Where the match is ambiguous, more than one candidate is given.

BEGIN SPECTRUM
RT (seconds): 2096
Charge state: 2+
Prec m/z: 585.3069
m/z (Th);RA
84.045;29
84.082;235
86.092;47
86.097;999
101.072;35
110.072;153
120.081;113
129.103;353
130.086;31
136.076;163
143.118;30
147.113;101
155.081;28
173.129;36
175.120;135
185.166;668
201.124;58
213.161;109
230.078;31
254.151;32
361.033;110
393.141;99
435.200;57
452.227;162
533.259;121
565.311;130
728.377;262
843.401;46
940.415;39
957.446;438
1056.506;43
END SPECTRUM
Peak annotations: 86.10 immonium L/I | 136.08 immonium Y | 175.12 y1 | 185.17 a2 | 213.16 b2 | 230.08 internal ND | 393.14 internal NDY | 435.20 y3-17 | 452.23 y3 | 565.31 y4 | 728.38 y5 | 843.40 y6 | 940.42 y7-17 | 957.45 y7 | 1056.51 y8
ID: LVNDYIYNR 0.99
Mods: none
Molecular formula: C53H80N14O16
Calculated monoisotopic mass: 1168.5877 Da
Matched intensity: 69%
Bonds covered: 7 of 8
Observed mass: 1168.599 Da

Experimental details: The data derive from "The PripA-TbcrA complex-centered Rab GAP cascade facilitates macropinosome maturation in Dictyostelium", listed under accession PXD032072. The biological material was derived from Dictyostelium discoideum. For digestion, trypsin was used. The measurements used Q Exactive as the mass spectrometer and HCD for fragmentation.